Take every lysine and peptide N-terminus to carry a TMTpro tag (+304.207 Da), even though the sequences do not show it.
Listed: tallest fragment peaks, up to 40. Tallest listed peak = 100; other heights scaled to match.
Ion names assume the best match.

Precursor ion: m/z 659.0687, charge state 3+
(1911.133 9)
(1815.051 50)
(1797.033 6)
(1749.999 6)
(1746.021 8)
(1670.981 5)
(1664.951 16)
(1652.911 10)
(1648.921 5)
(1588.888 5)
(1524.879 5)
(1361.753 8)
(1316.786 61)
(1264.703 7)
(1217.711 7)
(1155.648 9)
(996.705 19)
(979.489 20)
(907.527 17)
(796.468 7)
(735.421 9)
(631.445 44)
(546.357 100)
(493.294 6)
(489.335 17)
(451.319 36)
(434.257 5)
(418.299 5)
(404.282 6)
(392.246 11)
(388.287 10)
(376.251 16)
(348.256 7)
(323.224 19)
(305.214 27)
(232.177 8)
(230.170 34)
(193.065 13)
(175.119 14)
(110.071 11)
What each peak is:
  451.32 y1 +K
  996.71 y3 +LK
  392.25 b1 +S
  493.29 b2 +T
  735.42 b4 +IE
  979.49 b6 +ED
  1524.88 b8 +LK
  305.21 tag ion
Candidate peptides:
- STIEEDLKK	leaning
- STLEEDLKK	doubtful
Observed mass: 1974.184 Da

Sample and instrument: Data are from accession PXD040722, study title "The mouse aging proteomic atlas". The sample is from Mus musculus. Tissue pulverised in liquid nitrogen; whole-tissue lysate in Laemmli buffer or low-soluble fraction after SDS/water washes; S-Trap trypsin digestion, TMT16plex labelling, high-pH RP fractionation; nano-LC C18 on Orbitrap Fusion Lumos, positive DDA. Sample details: strain: C57BL/6J; genotype: wild type; mixed in run: ages 6, 15, 24 and 30 months. Protease for the digest: trypsin. The instrument used was Orbitrap Fusion Lumos.